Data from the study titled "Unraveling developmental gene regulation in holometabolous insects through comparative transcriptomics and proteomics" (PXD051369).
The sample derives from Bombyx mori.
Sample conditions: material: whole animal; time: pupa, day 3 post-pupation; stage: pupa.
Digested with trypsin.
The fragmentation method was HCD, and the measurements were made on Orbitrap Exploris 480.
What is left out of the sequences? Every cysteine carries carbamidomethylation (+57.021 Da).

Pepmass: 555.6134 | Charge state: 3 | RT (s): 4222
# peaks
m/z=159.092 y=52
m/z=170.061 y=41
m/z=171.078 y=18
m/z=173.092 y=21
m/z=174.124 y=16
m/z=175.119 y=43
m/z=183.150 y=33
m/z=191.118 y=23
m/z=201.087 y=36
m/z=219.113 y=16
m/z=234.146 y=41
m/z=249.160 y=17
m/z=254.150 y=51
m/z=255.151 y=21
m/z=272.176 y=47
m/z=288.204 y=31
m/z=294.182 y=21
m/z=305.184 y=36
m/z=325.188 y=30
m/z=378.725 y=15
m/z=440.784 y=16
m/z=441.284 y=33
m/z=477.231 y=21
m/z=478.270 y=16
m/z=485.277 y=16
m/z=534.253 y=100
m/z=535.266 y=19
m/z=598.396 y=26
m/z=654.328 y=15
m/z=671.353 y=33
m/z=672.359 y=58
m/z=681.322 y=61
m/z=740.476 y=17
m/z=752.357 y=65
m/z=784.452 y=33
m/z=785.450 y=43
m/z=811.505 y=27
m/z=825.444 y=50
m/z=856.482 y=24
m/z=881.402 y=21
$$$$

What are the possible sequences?
WIKENIEAFGGDASK (confident, 99%)

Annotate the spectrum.
m/z 234.15: y2
m/z 305.18: y3
m/z 477.23: y5
m/z 534.25: y6
m/z 681.32: y7
m/z 752.36: y8
m/z 881.40: y9
m/z 671.35: b5
m/z 654.33: b5-NH3
m/z 272.18: a2
m/z 485.28: internal IKEN
m/z 159.09: Imm-W

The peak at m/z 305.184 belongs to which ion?
Ion: y3. m/z: 305.184. Corresponds to the last 3 residues (ASK), charge 1+.

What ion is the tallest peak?
The identity of the m/z 534.253 peak is y6: the last 6 residues (GGDASK), charge 1+.

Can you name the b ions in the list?
b5.